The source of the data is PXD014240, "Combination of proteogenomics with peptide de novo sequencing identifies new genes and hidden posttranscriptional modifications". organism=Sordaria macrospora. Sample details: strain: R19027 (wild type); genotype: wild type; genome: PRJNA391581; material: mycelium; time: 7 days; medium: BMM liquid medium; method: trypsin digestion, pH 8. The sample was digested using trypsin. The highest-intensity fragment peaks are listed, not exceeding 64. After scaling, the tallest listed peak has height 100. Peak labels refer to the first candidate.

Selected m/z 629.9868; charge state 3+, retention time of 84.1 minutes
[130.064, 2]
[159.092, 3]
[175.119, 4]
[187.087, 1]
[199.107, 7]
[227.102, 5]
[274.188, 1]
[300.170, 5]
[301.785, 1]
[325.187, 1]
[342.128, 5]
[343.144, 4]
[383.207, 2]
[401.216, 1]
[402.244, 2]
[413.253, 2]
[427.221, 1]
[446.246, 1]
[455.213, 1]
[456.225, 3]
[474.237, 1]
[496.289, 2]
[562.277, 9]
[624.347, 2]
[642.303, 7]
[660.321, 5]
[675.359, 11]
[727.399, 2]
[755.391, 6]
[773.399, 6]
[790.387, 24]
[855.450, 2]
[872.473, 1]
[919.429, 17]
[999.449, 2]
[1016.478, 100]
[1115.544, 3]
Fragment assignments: y1 +R = 175.12 | y2 +V = 274.19 | y3 +Q = 402.24 | y4 +C[+57.0215] = 562.28 | y5 +I = 675.36 | y6 +D = 790.39 | y7 +E = 919.43 | y8 +P = 1016.48 | y9 +V = 1115.54 | b5 = 474.24 | b6 +W = 660.32 | b7 +L = 773.40 | b8 +V = 872.47 | y8-NH3 = 999.45 | b4-H2O = 343.14 | b5-H2O = 456.23 | b6-H2O = 642.30 | b7-H2O = 755.39 | a5 = 446.25 | internal PE-CO = 199.11 | internal PE = 227.10 | internal IW = 300.17 | internal PED = 342.13 | internal TIW-H2O = 383.21 | internal TIW = 401.22 | internal IWL = 413.25 | internal PEDI = 455.21 | internal WLVP = 496.29 | immonium W = 159.09
Putative peptide: MGATIWLVPEDIC[+57.0215]QVR
Conf.: high, 99%
Other possibilities: none in contention
Mods: carbamidomethylation on C13 | Elemental formula: C83H134N22O24S2 | Precursor error: +0.2 ppm | Intensity explained: 95% | Bonds covered: 11 of 15 | From protein: Fimbrin (SMACR_06170, A0A8S8ZRL9) | Order taken from the database: M1-I5